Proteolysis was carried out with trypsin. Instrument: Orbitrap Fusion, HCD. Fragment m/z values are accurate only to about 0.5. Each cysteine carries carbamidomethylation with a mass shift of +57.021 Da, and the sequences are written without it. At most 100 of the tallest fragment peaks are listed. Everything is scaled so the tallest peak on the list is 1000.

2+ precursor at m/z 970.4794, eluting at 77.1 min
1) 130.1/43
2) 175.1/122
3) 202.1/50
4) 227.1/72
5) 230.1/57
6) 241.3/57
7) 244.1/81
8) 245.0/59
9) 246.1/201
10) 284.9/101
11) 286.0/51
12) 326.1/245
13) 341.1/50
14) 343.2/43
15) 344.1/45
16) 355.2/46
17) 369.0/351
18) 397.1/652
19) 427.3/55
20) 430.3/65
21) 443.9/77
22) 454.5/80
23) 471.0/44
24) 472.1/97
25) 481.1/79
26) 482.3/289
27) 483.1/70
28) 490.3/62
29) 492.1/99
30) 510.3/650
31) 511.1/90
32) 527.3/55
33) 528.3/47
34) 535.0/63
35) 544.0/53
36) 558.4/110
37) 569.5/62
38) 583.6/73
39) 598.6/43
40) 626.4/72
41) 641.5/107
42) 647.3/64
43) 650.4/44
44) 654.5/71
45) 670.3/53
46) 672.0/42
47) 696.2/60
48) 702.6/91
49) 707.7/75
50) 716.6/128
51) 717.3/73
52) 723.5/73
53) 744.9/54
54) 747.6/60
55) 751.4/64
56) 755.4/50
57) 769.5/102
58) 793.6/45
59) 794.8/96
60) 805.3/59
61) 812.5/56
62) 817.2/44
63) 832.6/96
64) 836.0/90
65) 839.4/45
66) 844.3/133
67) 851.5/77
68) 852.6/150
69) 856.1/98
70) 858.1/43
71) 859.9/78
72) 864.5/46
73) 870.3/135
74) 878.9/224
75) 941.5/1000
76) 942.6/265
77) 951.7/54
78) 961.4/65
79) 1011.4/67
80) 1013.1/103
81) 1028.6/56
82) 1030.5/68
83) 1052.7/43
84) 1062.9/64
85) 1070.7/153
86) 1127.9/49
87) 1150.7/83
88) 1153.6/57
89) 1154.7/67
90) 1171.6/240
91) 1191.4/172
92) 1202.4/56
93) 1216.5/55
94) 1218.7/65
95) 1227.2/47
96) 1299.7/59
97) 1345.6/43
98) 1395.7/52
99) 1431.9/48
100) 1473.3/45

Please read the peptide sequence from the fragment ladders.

The 2+ precursor ion, m/z 970.4794, has neutral mass 1938.944 Da.

Series: y; read from: C-terminus; start: water plus a proton (19.018):
y1 175.1: +156.1 = R
y2 246.1: +71.0 = A
y4 430.3: +184.2 = tentatively A + L/I, or P + S, order unknown
y5 558.4: +128.1 = K/Q
y7 716.6: +158.2 = tentatively A + S, or G + T, order unknown
y8 844.3: +127.7 = K/Q
y9 941.5: +97.2 = P
y10 1070.7: +129.2 = E
y11 1171.6: +100.9 = T
y12 1299.7: +128.1 = K/Q
Mass difference, last y ion to MH+: 640.3 = a gap of unknown composition

The b-ion series, read from the N-terminus, with a start of 1.007 (one proton):
b(n) 326.1: +325.1 = a gap of unknown composition
b(n) 397.1: +71.0 = A
b(n) 510.3: +113.2 = L/I
b(n) 769.5: +259.2 = tentatively C(+57.02) + V, or K/Q + M, order unknown
b(n) 870.3: +100.8 = T

Across the two ladders, b 510.3 to the complement of y 1299.7: 131.0 = M

From these steps alone: (325.1 Da)ALM(K/Q)TEP(K/Q)(158.2 Da)(K/Q)(184.2 Da)AR. Each L may be isoleucine.

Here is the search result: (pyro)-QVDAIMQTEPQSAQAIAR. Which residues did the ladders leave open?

(pyro)-QVD weighs 325.127, for the gap of 325.1.
SA weighs 158.069, for the gap of 158.2.
AI weighs 184.121, for the gap of 184.2.
The whole peptide comes to 1938.947 Da, against 1938.944 measured.

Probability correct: 0.99
Identified fragments: 941.5 (y9); 397.1 (b4); 510.3 (b5); 369.0 (a4); 482.3 (a5); 942.6 (y9 M+1); 326.1 (b3); 1171.6 (y11); 246.1 (y2); 1070.7 (y10); 870.3 (b8); 844.3 (y8); 716.6 (y7); 175.1 (y1); 558.4 (y5); 641.5 (b6 or y12-H2O++); 769.5 (b7); 492.1 (b5-H2O); 511.1 (b5 M+1); 430.3 (y4); 751.4 (b7-H2O); 1299.7 (y12); 1153.6 (y11-H2O); 1052.7 (y10-H2O)